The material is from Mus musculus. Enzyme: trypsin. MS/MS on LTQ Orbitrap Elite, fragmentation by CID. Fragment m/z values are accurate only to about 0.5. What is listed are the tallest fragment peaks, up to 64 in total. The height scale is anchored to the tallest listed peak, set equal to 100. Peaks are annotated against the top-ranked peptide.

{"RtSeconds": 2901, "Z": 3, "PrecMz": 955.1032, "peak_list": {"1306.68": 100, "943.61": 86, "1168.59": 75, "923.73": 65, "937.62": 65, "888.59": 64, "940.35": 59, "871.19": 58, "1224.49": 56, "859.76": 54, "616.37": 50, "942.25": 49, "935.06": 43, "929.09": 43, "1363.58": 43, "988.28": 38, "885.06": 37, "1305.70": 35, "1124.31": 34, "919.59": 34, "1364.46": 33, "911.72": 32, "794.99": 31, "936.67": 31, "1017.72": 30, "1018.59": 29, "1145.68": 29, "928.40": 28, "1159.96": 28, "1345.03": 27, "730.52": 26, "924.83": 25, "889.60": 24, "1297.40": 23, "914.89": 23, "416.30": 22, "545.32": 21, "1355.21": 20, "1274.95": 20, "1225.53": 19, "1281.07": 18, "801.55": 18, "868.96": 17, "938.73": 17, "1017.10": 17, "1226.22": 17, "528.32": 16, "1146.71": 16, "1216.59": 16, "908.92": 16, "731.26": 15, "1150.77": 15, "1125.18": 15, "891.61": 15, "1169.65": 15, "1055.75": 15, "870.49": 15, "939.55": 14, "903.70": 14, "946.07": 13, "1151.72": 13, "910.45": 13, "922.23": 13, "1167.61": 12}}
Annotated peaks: {"y18(2+)": 1168.59, "b14(2+)": 923.73, "y20(3+)": 871.19, "b19(2+)": 1224.49, "b13(2+)": 859.76, "y5": 616.37, "y21(2+)": 1363.58, "b15(2+)": 988.28, "b17(2+)": 1124.31, "b12(2+)": 794.99, "b21(2+)": 1345.03, "b11(2+)": 730.52, "y3": 416.30, "y4": 545.32, "b20(2+)": 1281.07, "y19(2+)": 1226.22, "y4-NH3 or b4": 528.32, "y16(2+)": 1055.75, "b7": 910.45, "b9": 1167.61}
Best candidate: HDC(+57.02)DLLREQYEEEQESK(+58.01)AELQR
Confidence: moderate, 70%
Competing matches: none close
Precursor neutral mass: 2862.288 Da